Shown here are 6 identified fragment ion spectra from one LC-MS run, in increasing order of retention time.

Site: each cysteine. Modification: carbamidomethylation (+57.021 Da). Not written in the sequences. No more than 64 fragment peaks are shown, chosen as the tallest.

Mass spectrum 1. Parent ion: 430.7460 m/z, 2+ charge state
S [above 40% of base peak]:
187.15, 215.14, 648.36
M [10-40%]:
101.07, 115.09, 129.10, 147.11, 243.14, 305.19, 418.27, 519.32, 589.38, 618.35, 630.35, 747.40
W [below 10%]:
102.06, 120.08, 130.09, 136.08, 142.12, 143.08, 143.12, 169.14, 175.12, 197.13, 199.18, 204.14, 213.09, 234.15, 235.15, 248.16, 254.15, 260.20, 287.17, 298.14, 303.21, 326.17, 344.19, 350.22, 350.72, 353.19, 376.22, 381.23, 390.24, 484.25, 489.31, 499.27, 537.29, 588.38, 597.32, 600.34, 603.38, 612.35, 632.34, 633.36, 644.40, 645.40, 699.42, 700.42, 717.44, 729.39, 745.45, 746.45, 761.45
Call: LEEVSVGK, confident
Fragment annotation:
y1 +K	147.11
y2 +G	204.14
y3 +V	303.21
y4 +S	390.24
y5 +V	489.31
y6 +E	618.35
y7 +E	747.40
b2 +LE	243.14
y1-H2O	129.10
y1-NH3	130.09
y6-H2O	600.34
y7-H2O	729.39
a2	215.14
a3	344.19
immonium E	102.06

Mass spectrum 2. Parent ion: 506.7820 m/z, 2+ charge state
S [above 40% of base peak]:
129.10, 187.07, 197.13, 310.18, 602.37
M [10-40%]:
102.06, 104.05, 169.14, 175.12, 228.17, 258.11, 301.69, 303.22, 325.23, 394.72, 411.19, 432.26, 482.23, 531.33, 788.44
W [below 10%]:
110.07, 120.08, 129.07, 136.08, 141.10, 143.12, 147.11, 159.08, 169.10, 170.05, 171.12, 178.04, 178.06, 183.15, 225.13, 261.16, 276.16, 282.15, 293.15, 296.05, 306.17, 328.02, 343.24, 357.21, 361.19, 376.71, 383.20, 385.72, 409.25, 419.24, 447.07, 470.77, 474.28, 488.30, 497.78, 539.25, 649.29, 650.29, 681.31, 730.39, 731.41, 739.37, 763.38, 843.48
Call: [-17.0265]-QIGEAVEKR, confident
Fragment annotation:
y1 +R	175.12
y2 +K	303.22
y3 +E	432.26
y4 +V	531.33
y5 +A	602.37
y5++	301.69
y7 +GE	788.44
y7++	394.72
b2 +[-17.0265]-QI	225.13
b3 +G	282.15
b4 +E	411.19
b5 +A	482.23
y6-H2O++	357.21
y7-H2O++	385.72
a2	197.13
a4	383.20
precursor-H2O++	497.78
internal-GEA	258.11
immonium E	102.06

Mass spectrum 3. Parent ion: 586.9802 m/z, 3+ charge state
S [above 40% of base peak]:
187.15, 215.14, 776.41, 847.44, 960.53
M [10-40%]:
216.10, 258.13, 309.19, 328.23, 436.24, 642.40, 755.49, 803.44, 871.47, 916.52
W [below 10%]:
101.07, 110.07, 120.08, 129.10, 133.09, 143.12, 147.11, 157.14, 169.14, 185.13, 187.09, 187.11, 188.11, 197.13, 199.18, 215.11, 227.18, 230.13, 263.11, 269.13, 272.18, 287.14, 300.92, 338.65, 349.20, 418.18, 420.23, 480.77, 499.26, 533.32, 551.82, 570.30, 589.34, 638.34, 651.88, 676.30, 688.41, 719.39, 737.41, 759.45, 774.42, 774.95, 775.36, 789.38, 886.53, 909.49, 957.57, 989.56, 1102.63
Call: VPFMYHIPGQTNGGIK, fairly confident
Fragment annotation:
y1 +K	147.11
y6	589.34
y8 +GQ	774.42
y9 +P	871.47
y9++	436.24
b2 +VP	197.13
y1-H2O	129.10
a2	169.14
immonium Q	101.07
immonium H	110.07
immonium F	120.08

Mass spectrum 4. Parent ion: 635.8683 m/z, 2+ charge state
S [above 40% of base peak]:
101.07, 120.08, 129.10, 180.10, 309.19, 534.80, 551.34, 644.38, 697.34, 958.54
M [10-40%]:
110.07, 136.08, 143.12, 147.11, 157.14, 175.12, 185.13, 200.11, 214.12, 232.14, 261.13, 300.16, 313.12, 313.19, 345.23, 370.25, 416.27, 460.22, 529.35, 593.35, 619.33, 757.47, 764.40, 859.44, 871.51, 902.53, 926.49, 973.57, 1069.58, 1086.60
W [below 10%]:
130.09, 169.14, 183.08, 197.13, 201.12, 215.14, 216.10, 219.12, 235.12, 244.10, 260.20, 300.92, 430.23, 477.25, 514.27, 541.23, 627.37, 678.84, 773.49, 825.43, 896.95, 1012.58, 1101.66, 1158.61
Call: LAQSNLDLALGR, confident
Fragment annotation:
y1 +R	175.12
y2 +G	232.14
y3 +L	345.23
y4 +A	416.27
y5 +L	529.35
y6 +D	644.38
y7 +L	757.47
y8 +N	871.51
y9 +S	958.54
y10 +Q	1086.60
b2 +LA	185.13
b3 +Q	313.19
b5 +SN	514.27
y10-NH3	1069.58
y10-H2O++	534.80
a2	157.14
internal-DLA	300.16
immonium Q	101.07

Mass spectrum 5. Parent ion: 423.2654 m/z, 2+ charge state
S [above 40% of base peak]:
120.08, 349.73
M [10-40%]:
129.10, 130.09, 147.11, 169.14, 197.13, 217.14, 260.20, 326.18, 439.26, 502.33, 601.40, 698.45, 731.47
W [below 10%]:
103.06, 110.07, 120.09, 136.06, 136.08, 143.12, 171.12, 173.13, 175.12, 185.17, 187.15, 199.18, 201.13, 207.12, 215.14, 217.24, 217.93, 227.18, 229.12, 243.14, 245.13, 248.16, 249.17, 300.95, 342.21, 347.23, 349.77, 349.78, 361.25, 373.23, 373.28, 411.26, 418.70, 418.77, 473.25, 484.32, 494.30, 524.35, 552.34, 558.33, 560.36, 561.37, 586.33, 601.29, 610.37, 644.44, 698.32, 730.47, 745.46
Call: FPVEIIK, confident
Fragment annotation:
y1 +K	147.11
y2 +I	260.20
y3 +I	373.28
y4 +E	502.33
y5 +V	601.40
y6 +P	698.45
y6++	349.73
b2 +FP	245.13
b4 +VE	473.25
b5 +I	586.33
y1-H2O	129.10
y1-NH3	130.09
y4-H2O	484.32
a2	217.14
a5	558.33
internal-PV-CO	169.14
internal-PV	197.13
internal-II-CO	199.18
internal-VE-CO	201.13
internal-EI-CO	215.14
internal-II	227.18
internal-VE	229.12
internal-EI	243.14
internal-PVE	326.18
internal-VEI	342.21
internal-PVEI	439.26
immonium F	120.08

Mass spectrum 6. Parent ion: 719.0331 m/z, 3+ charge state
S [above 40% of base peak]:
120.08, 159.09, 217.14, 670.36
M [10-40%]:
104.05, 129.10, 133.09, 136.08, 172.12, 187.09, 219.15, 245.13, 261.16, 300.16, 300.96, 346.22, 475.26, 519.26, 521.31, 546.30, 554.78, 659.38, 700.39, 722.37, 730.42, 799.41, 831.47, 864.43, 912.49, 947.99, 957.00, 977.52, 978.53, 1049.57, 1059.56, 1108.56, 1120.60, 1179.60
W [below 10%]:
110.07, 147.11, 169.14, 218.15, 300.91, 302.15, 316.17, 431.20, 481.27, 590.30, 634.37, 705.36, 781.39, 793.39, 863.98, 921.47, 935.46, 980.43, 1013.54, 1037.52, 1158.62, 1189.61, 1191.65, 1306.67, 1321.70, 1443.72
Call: SGWGGFELYVFLEPTSTHK, fairly confident
Fragment annotation:
y1 +K	147.11
y6	670.36
y7 +E	799.41
y8 +L	912.49
y9 +F	1059.56
y10 +V	1158.62
y11 +Y	1321.70
y1-H2O	129.10
y7-H2O	781.39
immonium H	110.07
immonium F	120.08
immonium Y	136.08
immonium W	159.09
Likely co-fragmented peptide: MLADIAVHDAAAFTALAEQAK (3+, m/z 719.72): y2 218.15, b2 245.13, b3 316.17, y3 346.22, b4 431.20, y4 475.26, y5 546.30, y6 659.38, y7 730.42, y8 831.47, y9 978.53, b10 1037.52, b11 1108.56, b12 1179.60, y12 1191.65

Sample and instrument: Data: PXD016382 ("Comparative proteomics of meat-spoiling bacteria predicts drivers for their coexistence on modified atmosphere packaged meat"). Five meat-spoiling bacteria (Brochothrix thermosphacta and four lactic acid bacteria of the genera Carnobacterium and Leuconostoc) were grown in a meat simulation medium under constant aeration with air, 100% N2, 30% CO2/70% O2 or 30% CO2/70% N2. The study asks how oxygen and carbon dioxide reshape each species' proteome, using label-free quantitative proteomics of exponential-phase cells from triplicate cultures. Sample conditions: material: bacterial cells; medium: meat simulation medium; time: exponential growth phase. The enzyme used for digestion was trypsin. Spectra from Q Exactive HF-X, fragmentation method HCD.